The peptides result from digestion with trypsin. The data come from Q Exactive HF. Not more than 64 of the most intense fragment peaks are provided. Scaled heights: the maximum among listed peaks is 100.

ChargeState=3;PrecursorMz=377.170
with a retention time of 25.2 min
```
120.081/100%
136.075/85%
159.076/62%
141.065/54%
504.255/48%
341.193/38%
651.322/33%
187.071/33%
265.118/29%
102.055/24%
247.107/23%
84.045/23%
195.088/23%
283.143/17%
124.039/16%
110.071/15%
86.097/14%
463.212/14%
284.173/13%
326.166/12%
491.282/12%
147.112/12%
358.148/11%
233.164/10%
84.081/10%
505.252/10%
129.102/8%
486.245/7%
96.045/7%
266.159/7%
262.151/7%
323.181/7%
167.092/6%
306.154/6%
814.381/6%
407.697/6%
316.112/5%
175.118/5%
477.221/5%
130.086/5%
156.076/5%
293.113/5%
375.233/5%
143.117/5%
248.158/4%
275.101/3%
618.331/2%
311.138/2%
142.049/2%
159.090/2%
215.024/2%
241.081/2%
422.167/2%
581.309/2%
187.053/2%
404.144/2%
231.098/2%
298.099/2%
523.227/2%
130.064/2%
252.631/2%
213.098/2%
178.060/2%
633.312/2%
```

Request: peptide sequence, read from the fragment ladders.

Since the precursor at m/z 377.170 has charge 3+, its neutral mass is 1128.488 Da.

For the y series, read from the C-terminus and start from water plus a proton (19.018):
y1 147.112: +128.094 = K
y2 284.173: +137.061 = H
y3 341.193: +57.020 = G
y4 504.255: +163.062 = Y
y5 651.322: +147.067 = F
y6 814.381: +163.059 = Y
The whole peptide (MH+) lies 315.11 above the last y ion, matching tentatively E + W, order unknown

We read the b series from the N-terminus, starting from a proton (1.007):
b? 187.071: +186.064 = tentatively W, or A + D, or E + G, order unknown
b? 316.112: +129.041 = E

What the steps support is (186.064 Da)EYFYGHK; they leave the rest open.

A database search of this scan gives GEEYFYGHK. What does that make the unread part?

GE accounts for the 186.064 gap (calc. 186.064).
Total: 1128.488 Da calculated, 1128.488 Da from the precursor.

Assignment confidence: almost certain
Fragment ions: 147.112 y1 | 284.173 y2 | 341.193 y3 | 504.255 y4 | 252.631 y4^2+ | 651.322 y5 | 326.166 y5^2+ | 814.381 y6 | 407.697 y6^2+ | 187.071 b2 | 316.112 b3 | 129.102 y1-H2O | 130.086 y1-NH3 | 266.159 y2-H2O | 323.181 y3-H2O | 486.245 y4-H2O | 463.212 y7-H2O^2+ | 298.099 b3-H2O | 159.076 a2 | 167.092 int(GH-CO) | 195.088 int(GH) | 265.118 int(EY-CO) | 275.101 int(EY-H2O) | 283.143 int(YF-CO) | 293.113 int(EY) | 311.138 int(YF) | 358.148 int(YGH) | 84.045 imm(E-H2O) | 84.081 imm(K-NH3) | 102.055 imm(E) | 110.071 imm(H) | 120.081 imm(F) | 136.075 imm(Y)